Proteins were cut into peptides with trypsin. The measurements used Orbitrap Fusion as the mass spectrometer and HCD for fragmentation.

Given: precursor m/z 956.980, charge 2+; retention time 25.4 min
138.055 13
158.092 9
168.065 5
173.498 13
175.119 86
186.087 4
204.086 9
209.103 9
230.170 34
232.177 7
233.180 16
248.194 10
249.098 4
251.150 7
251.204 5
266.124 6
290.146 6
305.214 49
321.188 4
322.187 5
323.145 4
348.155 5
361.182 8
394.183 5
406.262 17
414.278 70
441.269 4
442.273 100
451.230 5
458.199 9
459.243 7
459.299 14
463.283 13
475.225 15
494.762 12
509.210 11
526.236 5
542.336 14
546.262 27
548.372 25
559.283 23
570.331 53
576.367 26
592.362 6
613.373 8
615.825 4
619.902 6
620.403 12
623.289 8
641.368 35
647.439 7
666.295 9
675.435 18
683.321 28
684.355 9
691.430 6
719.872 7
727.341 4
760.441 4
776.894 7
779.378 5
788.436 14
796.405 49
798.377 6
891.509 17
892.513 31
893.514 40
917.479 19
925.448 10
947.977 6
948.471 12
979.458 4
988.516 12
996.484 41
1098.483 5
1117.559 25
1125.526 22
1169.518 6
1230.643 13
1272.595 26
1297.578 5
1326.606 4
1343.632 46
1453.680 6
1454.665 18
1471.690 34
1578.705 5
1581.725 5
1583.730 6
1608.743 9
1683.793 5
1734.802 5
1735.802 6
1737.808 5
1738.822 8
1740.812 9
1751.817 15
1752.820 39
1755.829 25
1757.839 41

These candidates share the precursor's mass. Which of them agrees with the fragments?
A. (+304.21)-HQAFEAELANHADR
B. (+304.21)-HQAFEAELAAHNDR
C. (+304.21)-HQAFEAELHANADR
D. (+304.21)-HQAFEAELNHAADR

Pick C, (+304.21)-HQAFEAELHANADR. How many b and y ions match? 23 for A, 21 for B, 26 for C and 23 for D.

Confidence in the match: near certain, 99%
Interpreted peaks: 158.092 = y1-NH3; 175.119 = y1; 186.087 = int AN; 209.103 = int HA; 251.150 = int LH; 290.146 = y2; 305.214 = tag ion; 322.187 = int LHA; 323.145 = int HAN; 348.155 = int AFE; 361.182 = y3; 394.183 = int HANA; 414.278 = a1; 442.273 = b1; 451.230 = int AELH; 458.199 = y4-NH3; 475.225 = y4; 542.336 = a2; 546.262 = y5; 559.283 = b7++; 570.331 = b2; 613.373 = a3; 615.825 = b8++; 641.368 = b3; 666.295 = y6-NH3; 683.321 = y6; 684.355 = b9++; 719.872 = b10++; 727.341 = y13-H2O++; 760.441 = a4; 776.894 = b11++; 779.378 = y7-NH3; 788.436 = b4; 796.405 = y7; 917.479 = b5; 925.448 = y8; 947.977 = p-H2O++; 948.471 = p-NH3++; 979.458 = y9-NH3; 988.516 = b6; 996.484 = y9; 1117.559 = b7; 1125.526 = y10; 1230.643 = b8; 1272.595 = y11; 1326.606 = y12-NH3; 1343.632 = y12; 1453.680 = y13-H2O; 1454.665 = y13-NH3; 1471.690 = y13